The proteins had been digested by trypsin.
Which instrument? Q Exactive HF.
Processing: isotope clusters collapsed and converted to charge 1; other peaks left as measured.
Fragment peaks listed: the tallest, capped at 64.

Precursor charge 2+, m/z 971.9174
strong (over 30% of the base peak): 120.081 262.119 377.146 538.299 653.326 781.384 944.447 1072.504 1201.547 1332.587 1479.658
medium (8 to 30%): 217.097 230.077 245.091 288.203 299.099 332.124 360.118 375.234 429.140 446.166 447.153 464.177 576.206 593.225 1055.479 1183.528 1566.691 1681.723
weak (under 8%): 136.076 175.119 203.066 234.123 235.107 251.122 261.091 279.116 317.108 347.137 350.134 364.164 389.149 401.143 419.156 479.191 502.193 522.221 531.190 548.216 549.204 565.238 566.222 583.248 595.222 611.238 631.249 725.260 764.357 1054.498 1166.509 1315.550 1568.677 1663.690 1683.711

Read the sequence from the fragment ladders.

Precursor (2+) at m/z 971.9174: neutral mass 1941.820 Da.

Stepping through the y ions from the C-terminus, beginning from water plus a proton (19.018):
y2 288.203: +269.185 = perhaps L/I + R (order unknown)
y3 375.234: +87.031 = S
y4 538.299: +163.065 = Y
y5 653.326: +115.027 = D
y6 781.384: +128.058 = Q
y7 944.447: +163.063 = Y
y8 1072.504: +128.057 = Q
y9 1201.547: +129.043 = E
y10 1332.587: +131.040 = M
y11 1479.658: +147.071 = F
y12 1566.691: +87.033 = S
y13 1681.723: +115.032 = D
From the last y ion up to MH+: 261.10 = perhaps F + N (order unknown)

b ladder from the N-terminus, baseline proton = 1.007:
b2 262.119: +261.112 = perhaps F + N (order unknown)
b3 377.146: +115.027 = D
b4 464.177: +87.031 = S

Reading, N- to C-terminus: (261.112 Da)DSFMEQYQDYS(269.185 Da) (unresolved stretches are given as masses).

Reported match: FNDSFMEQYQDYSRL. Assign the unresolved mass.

261.112 = FN (calculated 261.111)
269.185 = RL (calculated 269.185)
Total: 1941.820 Da calculated, 1941.820 Da from the precursor.

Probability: 0.99
Annotated peaks: 120.081 Imm-F, 1332.587 y10, 1201.547 y9, 944.447 y7, 1072.504 y8, 538.299 y4, 781.384 y6, 262.119 b2, 1479.658 y11, 653.326 y5, 377.146 b3, 375.234 y3, 446.166 b4-H2O, 1566.691 y12, 1055.479 y8-NH3, 1681.723 y13, 217.097 int. SF-H2O, 447.153 b4-NH3, 464.177 b4, 1183.528 y9-H2O, 299.099 int. NDS-H2O, 245.091 b2-NH3, 332.124 int. DSF-H2O, 230.077 int. ND, 288.203 y2, 360.118 b3-NH3, 317.108 int. NDS, 350.134 int. DSF, 235.107 int. SF, 1054.498 y8-H2O, 234.123 a2, 261.091 int. ME, 389.149 int. MEQ, 251.122 int. FM-CO, 764.357 y6-NH3, 203.066 int. DS, 279.116 int. FM, 725.260 b6-NH3, 136.076 Imm-Y